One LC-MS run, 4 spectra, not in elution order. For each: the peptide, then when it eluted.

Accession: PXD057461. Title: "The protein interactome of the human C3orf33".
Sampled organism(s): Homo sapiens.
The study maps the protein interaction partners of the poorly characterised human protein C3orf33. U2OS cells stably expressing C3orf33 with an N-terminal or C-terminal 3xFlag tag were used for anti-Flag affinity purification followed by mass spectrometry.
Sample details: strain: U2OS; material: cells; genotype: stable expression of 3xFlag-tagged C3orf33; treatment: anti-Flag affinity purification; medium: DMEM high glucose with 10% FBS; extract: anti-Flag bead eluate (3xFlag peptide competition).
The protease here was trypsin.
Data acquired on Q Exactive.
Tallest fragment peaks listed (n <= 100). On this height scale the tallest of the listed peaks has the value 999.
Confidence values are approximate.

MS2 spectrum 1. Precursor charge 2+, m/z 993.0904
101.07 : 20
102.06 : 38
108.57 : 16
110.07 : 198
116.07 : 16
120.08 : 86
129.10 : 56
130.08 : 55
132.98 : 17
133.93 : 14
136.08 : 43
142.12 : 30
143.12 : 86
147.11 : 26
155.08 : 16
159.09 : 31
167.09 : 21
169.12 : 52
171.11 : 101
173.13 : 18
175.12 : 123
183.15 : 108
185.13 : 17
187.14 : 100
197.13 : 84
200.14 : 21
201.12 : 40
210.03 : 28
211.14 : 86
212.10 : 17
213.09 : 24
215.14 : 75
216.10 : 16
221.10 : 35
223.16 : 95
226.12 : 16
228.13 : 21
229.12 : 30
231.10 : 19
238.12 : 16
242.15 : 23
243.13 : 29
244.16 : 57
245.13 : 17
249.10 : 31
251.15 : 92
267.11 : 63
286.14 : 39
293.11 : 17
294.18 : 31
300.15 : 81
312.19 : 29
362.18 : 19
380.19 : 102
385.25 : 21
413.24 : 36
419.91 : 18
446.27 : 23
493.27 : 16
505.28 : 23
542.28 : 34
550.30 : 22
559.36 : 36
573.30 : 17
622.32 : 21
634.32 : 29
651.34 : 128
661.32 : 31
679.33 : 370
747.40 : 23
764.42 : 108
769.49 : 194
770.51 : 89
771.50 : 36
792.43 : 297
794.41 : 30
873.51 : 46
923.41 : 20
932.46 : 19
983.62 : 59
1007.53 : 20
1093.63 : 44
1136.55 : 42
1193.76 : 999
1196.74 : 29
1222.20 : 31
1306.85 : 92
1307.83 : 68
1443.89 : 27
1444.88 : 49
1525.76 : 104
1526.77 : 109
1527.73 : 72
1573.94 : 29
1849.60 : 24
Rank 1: GLEIEHIPITLPIIASLR, 99%
Fragment matches: 102.06 is imm. E, 110.07 is imm. H, 143.12 is a2, 171.11 is b2, 173.13 is internal SL-CO, 175.12 is y1, 183.15 is internal IP-CO, 185.13 is internal IA, 187.14 is internal IT-CO, 197.13 is internal IT-H2O, 201.12 is internal SL, 211.14 is internal IP, 215.14 is internal IT, 223.16 is internal HI-CO, 243.13 is internal LE, 249.10 is internal EH-H2O, 251.15 is internal HI, 267.11 is internal EH, 294.18 is internal PIT-H2O, 300.15 is b3, 312.19 is internal PIT, 362.18 is internal IEH-H2O, 380.19 is internal IEH, 385.25 is a4, 413.24 is b4, 446.27 is y4, 542.28 is b5, 559.36 is y5, 651.34 is a6, 661.32 is b6-H2O, 679.33 is b6, 769.49 is y7, 792.43 is b7, 983.62 is y9, 1193.76 is y11, 1306.85 is y12, 1443.89 is y13
RT (min): 51.3

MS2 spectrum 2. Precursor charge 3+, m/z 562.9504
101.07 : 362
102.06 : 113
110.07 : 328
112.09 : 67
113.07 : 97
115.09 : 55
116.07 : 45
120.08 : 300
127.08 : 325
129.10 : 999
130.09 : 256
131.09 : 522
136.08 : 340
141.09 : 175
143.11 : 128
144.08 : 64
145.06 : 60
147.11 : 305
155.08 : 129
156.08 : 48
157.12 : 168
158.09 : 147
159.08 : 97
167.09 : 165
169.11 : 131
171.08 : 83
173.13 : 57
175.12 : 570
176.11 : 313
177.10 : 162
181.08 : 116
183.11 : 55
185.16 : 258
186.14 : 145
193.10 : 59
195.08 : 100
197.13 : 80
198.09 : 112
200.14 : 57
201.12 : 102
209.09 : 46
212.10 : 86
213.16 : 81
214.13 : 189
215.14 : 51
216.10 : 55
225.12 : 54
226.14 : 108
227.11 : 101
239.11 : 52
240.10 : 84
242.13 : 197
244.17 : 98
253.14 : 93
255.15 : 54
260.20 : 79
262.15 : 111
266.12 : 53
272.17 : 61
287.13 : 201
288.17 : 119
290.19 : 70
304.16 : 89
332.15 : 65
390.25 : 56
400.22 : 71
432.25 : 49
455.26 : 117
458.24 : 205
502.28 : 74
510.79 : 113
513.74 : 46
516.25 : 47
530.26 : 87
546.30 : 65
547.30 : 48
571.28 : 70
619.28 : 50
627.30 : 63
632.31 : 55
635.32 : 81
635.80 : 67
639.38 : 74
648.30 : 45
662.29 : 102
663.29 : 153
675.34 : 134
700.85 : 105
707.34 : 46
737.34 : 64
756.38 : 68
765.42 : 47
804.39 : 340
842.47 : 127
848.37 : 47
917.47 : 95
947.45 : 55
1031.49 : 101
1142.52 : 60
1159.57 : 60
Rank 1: [Carbamidomethyl]-TQLQQNIEENKER, 85%
Fragment matches: 101.07 is imm. Q, 102.06 is imm. E, 112.09 is imm. R-NH3, 158.09 is y1-NH3, 159.08 is b1, 175.12 is y1, 287.13 is b2, 304.16 is y2, 400.22 is b3, 432.25 is y3, 516.25 is y8++, 546.30 is y4, 571.28 is y9-H2O++, 635.32 is y10-H2O++, 635.80 is y10-NH3++, 675.34 is y5, 700.85 is y11++, 756.38 is y12-NH3++, 804.39 is y6, 917.47 is y7, 1031.49 is y8, 1142.52 is y9-NH3, 1159.57 is y9
RT (min): 15.9

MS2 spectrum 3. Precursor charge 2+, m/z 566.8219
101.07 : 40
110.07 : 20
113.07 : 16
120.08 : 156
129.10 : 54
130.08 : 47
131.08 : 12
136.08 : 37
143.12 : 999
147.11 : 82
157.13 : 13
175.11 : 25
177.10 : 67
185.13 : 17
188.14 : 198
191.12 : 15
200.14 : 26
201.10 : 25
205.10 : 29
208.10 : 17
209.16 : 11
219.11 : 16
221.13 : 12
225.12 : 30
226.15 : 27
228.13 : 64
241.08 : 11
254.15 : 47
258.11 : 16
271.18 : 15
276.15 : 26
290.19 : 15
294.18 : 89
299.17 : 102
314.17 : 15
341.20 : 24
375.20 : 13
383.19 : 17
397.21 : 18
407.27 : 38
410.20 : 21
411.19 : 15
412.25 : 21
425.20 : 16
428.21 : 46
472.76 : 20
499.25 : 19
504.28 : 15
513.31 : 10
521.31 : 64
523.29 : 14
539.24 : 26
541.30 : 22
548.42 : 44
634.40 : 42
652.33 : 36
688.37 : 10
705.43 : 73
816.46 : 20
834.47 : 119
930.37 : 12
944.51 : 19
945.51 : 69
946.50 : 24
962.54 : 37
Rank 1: [Carbamidomethyl]-LQEALNLFK, 85%
Fragment matches: 101.07 is imm. Q, 120.08 is imm. F, 143.12 is a1, 147.11 is y1, 157.13 is internal AL-CO, 185.13 is internal AL, 200.14 is internal LN-CO, 228.13 is internal LN, 258.11 is internal QE, 271.18 is a2, 294.18 is y2, 299.17 is b2, 314.17 is internal EAL, 375.20 is internal NLF, 407.27 is y3, 410.20 is b3-H2O, 411.19 is b3-NH3, 412.25 is internal ALNL, 428.21 is b3, 472.76 is y8-H2O++, 499.25 is b4, 504.28 is y4-NH3, 521.31 is y4, 634.40 is y5, 705.43 is y6, 816.46 is y7-H2O, 834.47 is y7, 944.51 is y8-H2O, 945.51 is y8-NH3, 962.54 is y8
RT (min): 46.2

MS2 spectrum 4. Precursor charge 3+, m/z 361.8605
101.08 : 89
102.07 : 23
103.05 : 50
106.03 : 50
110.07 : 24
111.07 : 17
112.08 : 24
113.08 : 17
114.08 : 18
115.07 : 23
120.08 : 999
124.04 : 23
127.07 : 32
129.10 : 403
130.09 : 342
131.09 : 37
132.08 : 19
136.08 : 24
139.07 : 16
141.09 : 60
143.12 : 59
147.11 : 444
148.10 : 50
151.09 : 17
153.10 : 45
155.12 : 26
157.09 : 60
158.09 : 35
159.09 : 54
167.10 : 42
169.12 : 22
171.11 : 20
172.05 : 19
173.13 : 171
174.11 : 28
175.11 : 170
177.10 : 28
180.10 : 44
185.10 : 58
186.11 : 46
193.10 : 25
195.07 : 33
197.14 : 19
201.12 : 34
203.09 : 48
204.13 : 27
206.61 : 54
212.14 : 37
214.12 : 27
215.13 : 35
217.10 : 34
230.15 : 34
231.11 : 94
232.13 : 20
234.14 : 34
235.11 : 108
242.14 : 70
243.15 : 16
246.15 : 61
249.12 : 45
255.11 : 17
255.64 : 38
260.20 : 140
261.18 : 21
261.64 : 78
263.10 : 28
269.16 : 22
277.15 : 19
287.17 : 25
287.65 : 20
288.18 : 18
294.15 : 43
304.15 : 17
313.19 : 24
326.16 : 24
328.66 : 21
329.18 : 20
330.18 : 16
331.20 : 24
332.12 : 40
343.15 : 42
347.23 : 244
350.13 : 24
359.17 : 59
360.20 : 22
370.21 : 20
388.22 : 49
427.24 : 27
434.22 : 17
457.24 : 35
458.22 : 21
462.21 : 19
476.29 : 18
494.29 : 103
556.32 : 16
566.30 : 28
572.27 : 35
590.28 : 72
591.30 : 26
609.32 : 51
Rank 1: KTTGSDFSLK, 99%
Fragment matches: 120.08 is imm. F, 129.10 is y1-H2O, 130.09 is y1-NH3, 147.11 is y1, 157.09 is b3-H2O++, 173.13 is internal SL-CO, 201.12 is internal SL, 212.14 is b2-H2O, 217.10 is internal FS-H2O, 230.15 is b2, 235.11 is internal FS, 260.20 is y2, 263.10 is internal DF, 313.19 is b3-H2O, 331.20 is b3, 332.12 is internal SDF-H2O, 347.23 is y3, 350.13 is internal SDF, 370.21 is b4-H2O, 388.22 is b4, 457.24 is b5-H2O, 458.22 is b5-NH3, 476.29 is y4-H2O, 494.29 is y4, 572.27 is b6-H2O, 590.28 is b6, 609.32 is y5
RT (min): 18.5